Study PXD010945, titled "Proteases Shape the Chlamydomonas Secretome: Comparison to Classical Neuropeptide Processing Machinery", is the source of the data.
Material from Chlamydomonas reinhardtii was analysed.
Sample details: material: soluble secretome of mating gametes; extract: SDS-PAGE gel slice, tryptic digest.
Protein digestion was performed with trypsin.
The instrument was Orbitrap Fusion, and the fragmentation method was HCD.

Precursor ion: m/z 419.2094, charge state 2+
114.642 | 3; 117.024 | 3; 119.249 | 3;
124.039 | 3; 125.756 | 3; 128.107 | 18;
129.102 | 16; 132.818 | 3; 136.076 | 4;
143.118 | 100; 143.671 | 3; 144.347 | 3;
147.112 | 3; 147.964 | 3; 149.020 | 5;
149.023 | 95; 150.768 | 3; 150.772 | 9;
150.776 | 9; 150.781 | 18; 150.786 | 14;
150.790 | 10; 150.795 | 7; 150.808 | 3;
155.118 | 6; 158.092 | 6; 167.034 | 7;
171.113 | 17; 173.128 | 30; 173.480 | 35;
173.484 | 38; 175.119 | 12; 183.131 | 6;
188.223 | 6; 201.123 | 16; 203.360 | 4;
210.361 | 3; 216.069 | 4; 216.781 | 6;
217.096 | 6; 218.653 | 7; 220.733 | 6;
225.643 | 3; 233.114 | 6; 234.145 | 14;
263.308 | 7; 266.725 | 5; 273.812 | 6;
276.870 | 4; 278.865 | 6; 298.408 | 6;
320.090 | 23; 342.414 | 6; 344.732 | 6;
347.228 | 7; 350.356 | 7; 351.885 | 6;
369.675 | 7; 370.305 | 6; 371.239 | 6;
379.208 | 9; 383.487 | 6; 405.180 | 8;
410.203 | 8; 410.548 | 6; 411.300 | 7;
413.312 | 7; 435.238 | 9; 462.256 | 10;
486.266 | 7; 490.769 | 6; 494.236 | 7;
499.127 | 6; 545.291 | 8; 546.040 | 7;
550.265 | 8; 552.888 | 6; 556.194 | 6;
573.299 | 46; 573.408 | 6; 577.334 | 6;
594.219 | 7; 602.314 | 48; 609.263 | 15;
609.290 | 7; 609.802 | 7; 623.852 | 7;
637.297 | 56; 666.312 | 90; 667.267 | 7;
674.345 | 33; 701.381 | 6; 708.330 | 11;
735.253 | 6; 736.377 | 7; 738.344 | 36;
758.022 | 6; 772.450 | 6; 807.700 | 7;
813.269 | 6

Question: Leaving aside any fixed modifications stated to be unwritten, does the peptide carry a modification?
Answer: Yes. Modification(s): oxidation on M5.

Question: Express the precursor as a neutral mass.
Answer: A neutral mass of 836.404 Da follows from (m/z − 1.00728) × 2.

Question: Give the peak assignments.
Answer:
175.119,y(1)
435.238,y(3)
550.265,y(4)
637.297,y(5)
738.344,y(6)
369.675,y(6)²⁺
201.123,b(2)
158.092,y(1)-NH3
371.239,y(3)-CH4SO
486.266,y(4)-CH4SO
573.299,y(5)-CH4SO
674.345,y(6)-CH4SO
173.128,a(2)
410.203,precursor-H2O²⁺

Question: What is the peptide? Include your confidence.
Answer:
* VTSDM(ox)LR (prob. 98%)